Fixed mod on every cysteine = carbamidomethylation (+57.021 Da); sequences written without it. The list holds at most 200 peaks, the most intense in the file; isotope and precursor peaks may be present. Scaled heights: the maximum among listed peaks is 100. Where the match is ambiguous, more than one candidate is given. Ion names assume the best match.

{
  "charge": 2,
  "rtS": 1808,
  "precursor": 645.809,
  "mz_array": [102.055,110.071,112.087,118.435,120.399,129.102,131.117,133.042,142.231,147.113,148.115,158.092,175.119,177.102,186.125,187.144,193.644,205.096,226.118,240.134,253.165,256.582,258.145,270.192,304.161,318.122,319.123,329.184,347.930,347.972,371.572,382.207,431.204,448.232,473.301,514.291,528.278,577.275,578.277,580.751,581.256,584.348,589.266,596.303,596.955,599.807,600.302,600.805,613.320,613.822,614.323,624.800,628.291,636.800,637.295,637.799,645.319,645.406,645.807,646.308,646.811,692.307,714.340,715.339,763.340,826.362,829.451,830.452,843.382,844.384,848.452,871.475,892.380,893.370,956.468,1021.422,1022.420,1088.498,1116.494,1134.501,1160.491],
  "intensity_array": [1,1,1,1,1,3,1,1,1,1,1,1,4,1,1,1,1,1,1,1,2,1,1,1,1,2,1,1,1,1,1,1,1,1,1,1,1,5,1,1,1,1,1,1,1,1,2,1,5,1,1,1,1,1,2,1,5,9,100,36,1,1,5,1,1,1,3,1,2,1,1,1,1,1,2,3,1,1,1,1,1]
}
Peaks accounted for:
  102.055 imm E
  112.087 imm R-NH3
  133.042 imm C(cam)
  158.092 y_1-NH3
  175.119 y_1
  253.165 b_2-NH3
  270.192 b_2
  318.122 y_2-NH3
  319.123 y_2-NH3 13C
  382.207 b_3-NH3
  431.204 y_3-NH3
  448.232 y_3
  528.278 b_4
  577.275 y_4
  578.277 y_4 13C
  580.751 y_9-NH3++
  581.256 y_9-NH3++ 13C
  589.266 y_9++
  636.800 prec-H2O++
  637.295 prec-NH3++
  637.799 prec-NH3++ 13C
  645.807 prec++
  646.308 prec++ 13C
  646.811 prec++ 13C2
  692.307 y_5
  714.340 b_6
  715.339 b_6 13C
  763.340 y_6
  826.362 b_7-NH3
  843.382 b_7
  844.384 b_7 13C
  892.380 y_7
  956.468 b_8
  1021.422 y_8
  1022.420 y_8 13C
  1088.498 a_9
  1116.494 b_9
  1160.491 y_9-NH3
Sequence: IREEADELCR [very strong]
Molecular formula: C51H87N17O20S; Theoretical neutral mass: 1289.6034 Da; Bond coverage: 9 of 9; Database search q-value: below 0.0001; Protein match: Phosphoribosyl-AMP cyclohydrolase domain-containing protein (AXG93_2912s1360, A0A176WIX5); Measured neutral mass: 1289.603 Da; Residues whose order the peaks leave open: none

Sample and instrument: Taxonomy: Marchantia polymorpha. The proteins were cleaved with trypsin. The measurements used Q Exactive Plus as the mass spectrometer and HCD for fragmentation.